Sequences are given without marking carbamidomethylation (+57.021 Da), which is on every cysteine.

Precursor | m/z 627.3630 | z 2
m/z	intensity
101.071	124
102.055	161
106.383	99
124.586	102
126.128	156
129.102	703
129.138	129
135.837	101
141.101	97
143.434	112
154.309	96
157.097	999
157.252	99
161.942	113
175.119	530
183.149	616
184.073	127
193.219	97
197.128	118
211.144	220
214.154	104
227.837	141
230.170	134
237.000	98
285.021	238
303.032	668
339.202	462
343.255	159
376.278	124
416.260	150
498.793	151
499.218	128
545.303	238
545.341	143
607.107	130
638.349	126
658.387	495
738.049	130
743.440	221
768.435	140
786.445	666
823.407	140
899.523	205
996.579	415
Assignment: [Carbamyl]-LTPLQLEIQR
Probability: 99%
Mods: carbamylation on the N-terminus | Chemical formula: C55H96N16O17 | Error: -2.0 ppm | Bond coverage: 8 of 9 | Source protein: Cell cycle and apoptosis regulator protein 2 (CCAR2, Q8N163) | Location: 896-905
Matched peaks:
157.097,b1
129.102,a1
786.445,y6
183.149,internal-PL-CO
175.119,y1
658.387,y5
339.202,internal-PLQ
996.579,y8
545.303,y4
211.144,internal-PL
899.523,y7
102.055,imm. E
498.793,y8++
416.260,y3
768.435,y6-H2O
101.071,imm. Q

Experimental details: Sample from Homo sapiens. Sample conditions: strain: U1810; material: lung cancer cell line cells; time: 32 h after transfection; method: TMT-10plex, HiRIEF, Q Exactive. The proteins were cleaved with trypsin. For these spectra the fragmentation method was HCD.